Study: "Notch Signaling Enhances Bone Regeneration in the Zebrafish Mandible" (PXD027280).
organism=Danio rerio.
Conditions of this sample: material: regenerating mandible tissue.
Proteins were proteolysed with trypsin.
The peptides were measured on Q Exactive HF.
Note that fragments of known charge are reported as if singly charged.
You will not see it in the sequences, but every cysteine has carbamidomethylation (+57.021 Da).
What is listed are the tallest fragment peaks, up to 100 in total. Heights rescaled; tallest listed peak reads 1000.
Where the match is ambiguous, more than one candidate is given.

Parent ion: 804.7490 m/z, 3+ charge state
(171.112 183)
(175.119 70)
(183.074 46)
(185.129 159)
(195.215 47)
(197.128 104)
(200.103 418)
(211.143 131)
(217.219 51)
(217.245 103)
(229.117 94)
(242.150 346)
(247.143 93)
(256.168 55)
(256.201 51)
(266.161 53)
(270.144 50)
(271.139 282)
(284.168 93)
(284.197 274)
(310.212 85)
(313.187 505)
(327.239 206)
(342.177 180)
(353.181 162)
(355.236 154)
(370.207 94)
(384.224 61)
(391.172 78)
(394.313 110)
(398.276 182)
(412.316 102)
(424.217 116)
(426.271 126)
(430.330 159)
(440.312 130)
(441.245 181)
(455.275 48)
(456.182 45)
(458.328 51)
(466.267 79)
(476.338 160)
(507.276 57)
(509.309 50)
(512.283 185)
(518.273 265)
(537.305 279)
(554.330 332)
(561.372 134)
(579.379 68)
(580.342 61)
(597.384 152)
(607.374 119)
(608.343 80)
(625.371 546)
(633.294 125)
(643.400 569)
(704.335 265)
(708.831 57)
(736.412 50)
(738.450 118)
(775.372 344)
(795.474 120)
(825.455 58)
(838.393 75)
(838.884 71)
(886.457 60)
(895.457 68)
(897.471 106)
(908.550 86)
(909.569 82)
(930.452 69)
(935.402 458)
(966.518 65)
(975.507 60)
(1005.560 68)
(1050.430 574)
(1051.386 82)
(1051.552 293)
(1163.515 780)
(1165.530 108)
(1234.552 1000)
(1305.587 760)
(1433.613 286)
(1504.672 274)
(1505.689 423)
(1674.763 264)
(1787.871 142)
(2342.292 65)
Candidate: LGIAAQALGIAQAALDCAADYAHK
P(correct): 99%
Mods: only the fixed ones
Theoretical neutral mass: 2411.2267 Da
Matched intensity: 62%
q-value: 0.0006
Protein: Short-chain specific acyl-CoA dehydrogenase, mitochondrial (acads, Q6AXI7)
Interpreted peaks: 284.168 y2, 518.273 y4, 633.294 y5, 704.335 y6, 775.372 y7, 935.402 y8, 1050.430 y9, 1163.515 y10, 1234.552 y11, 1305.587 y12, 1504.672 y14, 1787.871 y17, 171.112 b2, 284.197 b3, 355.236 b4, 426.271 b5, 554.330 b6, 625.371 b7, 738.450 b8, 795.474 b9, 908.550 b10, 266.161 y2-H2O, 537.305 b6-NH3, 608.343 b7-NH3, 256.201 a3, 327.239 a4, 398.276 a5, 185.129 internal IA, 200.103 internal AQ, 229.117 internal LD, 242.150 internal GIA, 271.139 internal AAQ, 313.187 internal QAL, 342.177 internal AAQA, 370.207 internal QALG, 384.224 internal IAAQ